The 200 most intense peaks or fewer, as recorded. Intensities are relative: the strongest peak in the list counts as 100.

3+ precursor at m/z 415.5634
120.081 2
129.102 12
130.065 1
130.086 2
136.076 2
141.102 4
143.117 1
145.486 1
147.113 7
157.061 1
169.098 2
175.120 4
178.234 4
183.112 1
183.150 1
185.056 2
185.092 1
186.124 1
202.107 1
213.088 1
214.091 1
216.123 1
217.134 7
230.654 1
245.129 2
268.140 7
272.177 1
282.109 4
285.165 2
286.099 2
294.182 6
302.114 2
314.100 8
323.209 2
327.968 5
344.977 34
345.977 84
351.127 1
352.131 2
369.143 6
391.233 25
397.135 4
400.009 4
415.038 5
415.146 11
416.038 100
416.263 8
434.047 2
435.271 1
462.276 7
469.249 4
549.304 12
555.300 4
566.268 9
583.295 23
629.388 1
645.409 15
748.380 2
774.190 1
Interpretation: QRPSNLSAPFK
Reliability: 0.99
Not ruled out: none
Modifications: none; Chemical formula: C55H89N17O16; Share of listed intensity explained: 26%; Cleavages seen: 8 of 10; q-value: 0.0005; Protein: cAMP-regulated phosphoprotein 19 (LOC113497043, A0A7E5VVB1); Position in protein: 66-76; Organism: Trichoplusia ni; Observed mass: 1243.668 Da
Explained peaks: 120.081 Imm-F; 129.102 y1-H2O+; 130.086 y1-NH3+; 147.113 y1+; 268.140 b2-NH3+; 285.165 b2+; 294.182 y2+; 391.233 y3+; 462.276 y4+; 469.249 b4+; 549.304 y5+; 555.300 a5+; 566.268 b5-NH3+; 583.295 b5+

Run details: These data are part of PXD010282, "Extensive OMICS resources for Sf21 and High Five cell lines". The study's record names Spodoptera frugiperda and Trichoplusia ni. Sample conditions: strain: High Five; material: cells; extract: tryptic peptides, high pH reversed-phase prefractionated; method: MaxQuant Andromeda peak list, HCD FTMS. Enzyme: trypsin. Fragment peaks have been charge-reduced to 1+ wherever their charge could be determined.